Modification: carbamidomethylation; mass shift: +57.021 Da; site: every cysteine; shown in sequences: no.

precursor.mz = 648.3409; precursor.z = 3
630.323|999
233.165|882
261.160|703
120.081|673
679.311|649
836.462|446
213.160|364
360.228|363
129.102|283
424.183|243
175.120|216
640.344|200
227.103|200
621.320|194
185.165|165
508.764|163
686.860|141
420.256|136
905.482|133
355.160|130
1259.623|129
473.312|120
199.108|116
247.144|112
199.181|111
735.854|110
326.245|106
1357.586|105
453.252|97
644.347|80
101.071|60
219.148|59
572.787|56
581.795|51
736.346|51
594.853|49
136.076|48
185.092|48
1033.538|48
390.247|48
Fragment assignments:
ion	m/z
y1	175.120
y3	390.247
y5	640.344
y7	836.462
y11^2+	679.311
y12^2+	735.854
b2	261.160
b3	360.228
b4	473.312
y8-98	905.482
y9-98	1033.538
y10-98^2+	581.795
y11-98^2+	630.323
y12-98^2+	686.860
a2	233.165
internal-VL-28	185.165
internal-PE-28	199.108
internal-VL	213.160
internal-FV-28	219.148
internal-PE	227.103
internal-FV	247.144
internal-VLL	326.245
internal-PEQ	355.160
imm Q	101.071
imm F	120.081
imm Y	136.076
Leading candidate: LFVLLPEQS[+79.9663]PVSYSKR (firm, 99%)
Bonds covered: 8 of 15
Protein: Ubiquitin carboxyl-terminal hydrolase 47 (USP47, Q96K76)
Protein positions: 824-839
Stretches of unproven order: L1-F2, P6-S9, P10-V11, S12-Y13, S14-K15

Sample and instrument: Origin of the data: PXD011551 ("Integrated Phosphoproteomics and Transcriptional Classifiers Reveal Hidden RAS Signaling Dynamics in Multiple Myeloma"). The biological material was derived from Homo sapiens. The sample: health: multiple myeloma; strain: MM.1S; extract: phosphopeptide enrichment (Fe3+-IMAC). Proteolysis: trypsin. Mass spectrometer: Q Exactive Plus. Fragmentation method: HCD.